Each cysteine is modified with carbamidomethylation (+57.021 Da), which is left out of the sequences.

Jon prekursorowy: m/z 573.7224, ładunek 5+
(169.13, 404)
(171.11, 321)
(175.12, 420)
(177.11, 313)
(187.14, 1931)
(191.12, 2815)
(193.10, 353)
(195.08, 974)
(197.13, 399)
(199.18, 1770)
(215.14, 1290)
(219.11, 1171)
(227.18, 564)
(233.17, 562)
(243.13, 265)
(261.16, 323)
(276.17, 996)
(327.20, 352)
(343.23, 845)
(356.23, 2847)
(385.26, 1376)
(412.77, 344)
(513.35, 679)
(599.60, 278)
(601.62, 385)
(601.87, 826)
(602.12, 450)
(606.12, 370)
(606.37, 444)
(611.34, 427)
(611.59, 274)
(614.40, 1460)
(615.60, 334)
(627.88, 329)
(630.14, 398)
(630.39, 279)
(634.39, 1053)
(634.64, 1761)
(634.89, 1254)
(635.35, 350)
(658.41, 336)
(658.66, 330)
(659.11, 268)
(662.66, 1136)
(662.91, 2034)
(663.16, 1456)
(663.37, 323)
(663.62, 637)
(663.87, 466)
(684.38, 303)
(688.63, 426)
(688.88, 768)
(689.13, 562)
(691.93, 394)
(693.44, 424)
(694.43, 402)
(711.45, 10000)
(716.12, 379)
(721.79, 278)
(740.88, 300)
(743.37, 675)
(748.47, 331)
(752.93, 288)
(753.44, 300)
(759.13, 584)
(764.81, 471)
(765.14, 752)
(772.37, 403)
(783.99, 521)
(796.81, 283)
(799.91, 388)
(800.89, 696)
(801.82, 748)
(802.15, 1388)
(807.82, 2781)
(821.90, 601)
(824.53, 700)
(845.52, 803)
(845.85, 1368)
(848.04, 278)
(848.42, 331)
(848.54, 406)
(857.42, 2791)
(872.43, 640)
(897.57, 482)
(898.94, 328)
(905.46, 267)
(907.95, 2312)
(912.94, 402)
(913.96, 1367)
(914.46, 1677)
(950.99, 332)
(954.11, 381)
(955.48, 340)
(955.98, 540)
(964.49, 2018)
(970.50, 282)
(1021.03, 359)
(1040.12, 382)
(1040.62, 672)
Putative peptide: LTLDFHTNKRICEEVAIIPTKPLR
Confidence: 90%
Mods: only the fixed ones
Precursor mass error: +0.5 ppm
Explained intensity: 31%
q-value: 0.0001
Protein: Small ribosomal subunit protein eS17 (RpS17, P17704)
Identified fragments:
- 175.12: y1
- 385.26: y3
- 513.35: y4
- 614.40: y5
- 711.45: y6
- 356.23: y6^2+
- 824.53: y7
- 412.77: y7^2+
- 215.14: b2
- 964.49: b16^2+
- 1021.03: b17^2+
- 693.44: y6-H2O
- 694.43: y6-NH3
- 197.13: b2-H2O
- 955.48: b16-H2O^2+
- 955.98: b16-NH3^2+
- 187.14: a2
- 327.20: internal PTK

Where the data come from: Species sampled: Drosophila melanogaster. Sample details: material: ovary; genotype: transgenic Zucchini-TurboID; treatment: bait: Zucchini-TurboID; extract: streptavidin-enriched biotinylated peptides. Proteolysis was carried out with trypsin. Mass spectrometer Orbitrap Eclipse, fragmentation HCD.